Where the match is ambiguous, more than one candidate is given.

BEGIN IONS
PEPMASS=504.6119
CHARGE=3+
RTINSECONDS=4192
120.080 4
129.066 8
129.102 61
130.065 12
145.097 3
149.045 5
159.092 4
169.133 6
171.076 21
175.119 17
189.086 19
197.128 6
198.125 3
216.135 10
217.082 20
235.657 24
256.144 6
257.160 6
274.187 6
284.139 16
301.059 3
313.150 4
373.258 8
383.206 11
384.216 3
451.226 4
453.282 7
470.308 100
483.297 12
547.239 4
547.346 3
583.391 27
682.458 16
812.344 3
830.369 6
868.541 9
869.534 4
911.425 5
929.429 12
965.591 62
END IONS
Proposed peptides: {"TDDSKPWVLPVVR": 0.99}
Matched intensity: 76%
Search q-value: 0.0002
Observed mass: 1510.814 Da
Assigned peaks:
  159.092 imm W
  169.133 int. PV-CO
  175.119 y1
  189.086 a2
  197.128 int. PV
  198.125 int. SK-H2O
  216.135 int. SK
  217.082 b2
  235.657 y4^2
  256.144 int. PW-CO
  257.160 y2-NH3
  274.187 y2
  284.139 int. PW
  373.258 y3
  383.206 int. PWV
  453.282 y4-NH3
  470.308 y4
  483.297 y8^2
  547.239 b5
  547.346 y9^2
  583.391 y5
  682.458 y6
  830.369 b7
  868.541 y7
  911.425 b8-H2O
  929.429 b8
  965.591 y8

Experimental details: The sample was digested using trypsin. Note that the instrument was Q Exactive HF.